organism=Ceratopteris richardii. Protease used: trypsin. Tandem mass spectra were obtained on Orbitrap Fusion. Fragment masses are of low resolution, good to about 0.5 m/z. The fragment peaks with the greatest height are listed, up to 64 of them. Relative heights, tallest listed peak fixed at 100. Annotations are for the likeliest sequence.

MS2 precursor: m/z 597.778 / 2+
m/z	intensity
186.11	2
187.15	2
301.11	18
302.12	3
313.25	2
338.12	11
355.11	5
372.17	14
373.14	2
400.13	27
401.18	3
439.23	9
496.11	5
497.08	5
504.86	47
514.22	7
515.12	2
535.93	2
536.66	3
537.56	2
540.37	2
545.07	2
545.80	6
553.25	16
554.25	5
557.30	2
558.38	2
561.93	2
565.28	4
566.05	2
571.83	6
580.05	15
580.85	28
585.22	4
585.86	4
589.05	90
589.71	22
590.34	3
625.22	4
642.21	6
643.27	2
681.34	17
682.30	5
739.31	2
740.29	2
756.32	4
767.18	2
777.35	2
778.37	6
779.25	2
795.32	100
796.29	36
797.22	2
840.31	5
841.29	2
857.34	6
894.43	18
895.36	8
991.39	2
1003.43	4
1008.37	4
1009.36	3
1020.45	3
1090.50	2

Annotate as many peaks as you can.
795.32 → y6
589.05 → precursor-H2O²⁺
504.86 → y8²⁺
796.29 → y6 M+1
400.13 → b4
589.71 → precursor-NH3²⁺
301.11 → b3
894.43 → y7
681.34 → y5
553.25 → y4
372.17 → a4
338.12 → y2
439.23 → y3
895.36 → y7 M+1
514.22 → b5
642.21 → b6
778.37 → y6-NH3
857.34 → b8
496.11 → b5-H2O
554.25 → y4 M+1
682.30 → y5 M+1
840.31 → b8-NH3
625.22 → b6-NH3
756.32 → b7
1008.37 → y8
1003.43 → b9-NH3
401.18 → b4 M+1
1020.45 → b9
1009.36 → y8 M+1
777.35 → y6-H2O
739.31 → b7-NH3
515.12 → b5 M+1
643.27 → b6 M+1
779.25 → y6-NH3 M+1
841.29 → b8-NH3 M+1

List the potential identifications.
DANVNQNTYR (prob. 0.99)

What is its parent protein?
Aspartate aminotransferase (KP509_02G087300, A0A8T2VC47), residues 176 to 185.

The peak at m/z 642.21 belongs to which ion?
That peak, m/z 642.21, is b6: the first 6 residues (DANVNQ), charge 1+.